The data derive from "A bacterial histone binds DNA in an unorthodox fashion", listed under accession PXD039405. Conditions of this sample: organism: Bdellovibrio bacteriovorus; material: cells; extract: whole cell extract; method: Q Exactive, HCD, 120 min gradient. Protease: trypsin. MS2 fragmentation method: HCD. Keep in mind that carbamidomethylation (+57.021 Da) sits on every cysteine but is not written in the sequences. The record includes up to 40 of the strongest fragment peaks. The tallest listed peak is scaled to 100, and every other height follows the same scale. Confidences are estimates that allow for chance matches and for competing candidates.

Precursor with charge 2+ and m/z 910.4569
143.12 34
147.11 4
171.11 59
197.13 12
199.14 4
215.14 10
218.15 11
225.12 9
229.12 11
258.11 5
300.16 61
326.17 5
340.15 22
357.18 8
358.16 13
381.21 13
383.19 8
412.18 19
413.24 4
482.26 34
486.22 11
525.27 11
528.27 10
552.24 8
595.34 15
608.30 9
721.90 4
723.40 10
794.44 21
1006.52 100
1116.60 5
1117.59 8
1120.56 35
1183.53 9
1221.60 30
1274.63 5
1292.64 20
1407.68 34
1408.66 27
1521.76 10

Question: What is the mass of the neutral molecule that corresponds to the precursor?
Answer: That works out to 1818.899 Da: (m/z − 1.00728) × 2.

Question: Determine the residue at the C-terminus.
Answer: Residue: lysine (K).

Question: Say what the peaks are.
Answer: 147.11 is y1 | 218.15 is y2 | 381.21 is y3 | 482.26 is y4 | 595.34 is y5 | 723.40 is y6 | 794.44 is y7 | 1006.52 is y9 | 1120.56 is y10 | 1221.60 is y11 | 1292.64 is y12 | 1407.68 is y13 | 171.11 is b2 | 300.16 is b3 | 413.24 is b4 | 528.27 is b5 | 1274.63 is y12-H2O | 143.12 is a2 | 197.13 is int IT-H2O | 215.14 is int IT | 229.12 is int VE | 340.15 is int EID-H2O | 358.16 is int EID | 412.18 is int PDAQ | 525.27 is int PDAQI

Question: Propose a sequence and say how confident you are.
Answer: AVEIDATNPDAQITYAK
Estimated confidence: 0.99

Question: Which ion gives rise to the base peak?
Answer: The peak at m/z 1006.52 is assigned to y9, which represents the last 9 residues (PDAQITYAK), charge 1+.

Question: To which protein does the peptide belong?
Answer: Uncharacterized protein (Bd0075, Q6MRK3, Bdellovibrio bacteriovorus), residues 687 to 703.

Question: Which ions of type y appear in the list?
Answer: y1, y2, y3, y4, y5, y6, y7, y9, y10, y11, y12 and y13.